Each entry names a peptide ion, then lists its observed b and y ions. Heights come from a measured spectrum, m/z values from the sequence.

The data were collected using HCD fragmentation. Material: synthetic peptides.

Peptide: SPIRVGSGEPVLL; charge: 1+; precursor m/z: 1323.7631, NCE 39
185.092 583 b2
245.186 183 y2
298.176 350 b3
441.307 266 y4
454.277 749 b4
610.367 83 b6
754.421 150 b8
883.463 999 b9
1026.594 117 y10
1192.668 250 b12

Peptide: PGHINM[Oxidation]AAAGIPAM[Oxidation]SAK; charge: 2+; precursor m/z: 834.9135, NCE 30
147.113 50 y1
218.150 120 y2
292.140 579 b3
305.182 120 y3
405.224 310 b4
452.217 40 y4
519.267 180 b5
523.254 30 y5
620.307 999 y6
666.303 60 b6
733.391 40 y7
737.340 110 b7
757.876 130 y15^2
790.413 150 y8
808.377 140 b8
861.450 160 y9
879.414 60 b9
932.487 150 y10
936.436 210 b10
1003.524 140 y11
1049.520 509 b11
1264.602 60 y13

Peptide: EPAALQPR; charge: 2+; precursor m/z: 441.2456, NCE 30
175.119 110 y1
227.103 10 b2
257.161 60 y4^2
272.172 739 y2
292.679 30 y5^2
298.140 60 b3
328.198 30 y6^2
376.724 150 y7^2
400.230 669 y3
513.314 999 y4
584.352 480 y5
655.389 989 y6
752.441 10 y7

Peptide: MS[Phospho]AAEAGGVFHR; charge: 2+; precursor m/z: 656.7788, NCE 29
175.119 180 y1
299.046 50 b2
312.178 120 y2
370.083 60 b3
372.201 50 y7^2
436.722 70 y8^2
441.120 70 b4
459.246 230 y3
472.241 40 y9^2
507.759 80 y10^2
558.315 100 y4
570.163 30 b5
615.336 240 y5
672.358 999 y6
743.395 979 y7
872.437 589 y8
943.474 370 y9
1014.512 50 y10

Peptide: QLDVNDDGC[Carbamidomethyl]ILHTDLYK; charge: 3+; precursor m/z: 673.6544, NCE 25
147.113 130 y1
242.150 130 b2
310.176 60 y2
357.177 50 b3
388.701 40 y6^2
423.260 70 y3
445.243 30 y7^2
456.245 20 b4
538.287 20 y4
570.288 20 b5
581.800 30 y9^2
610.311 200 y10^2
639.335 70 y5
667.824 200 y11^2
725.338 320 y12^2
776.394 140 y6
782.359 999 y13^2
831.893 170 y14^2
889.407 440 y15^2
889.478 60 y7
936.925 20 b16^2
945.949 80 y16^2
1002.562 50 y8
1219.614 20 y10
1334.641 20 y11

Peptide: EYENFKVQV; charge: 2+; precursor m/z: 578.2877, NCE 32
118.086 602 y1
246.145 445 y2
293.113 650 b2
345.213 205 y3
422.156 108 b3
473.308 999 y4
536.199 72 b4
620.377 650 y5
683.267 169 b5
734.420 795 y6
811.362 60 b6
863.462 746 y7
910.430 277 b7
1038.489 84 b8

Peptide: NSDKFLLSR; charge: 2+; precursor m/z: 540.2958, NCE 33
175.119 130 y1
202.082 220 b2
262.151 170 y2
317.109 90 b3
375.235 280 y3
382.245 180 y6^2
439.758 140 y7^2
445.204 30 b4
483.274 400 y8^2
488.319 500 y4
592.273 60 b5
635.388 999 y5
705.357 30 b6
763.482 270 y6
818.441 20 b7
878.509 260 y7
965.541 50 y8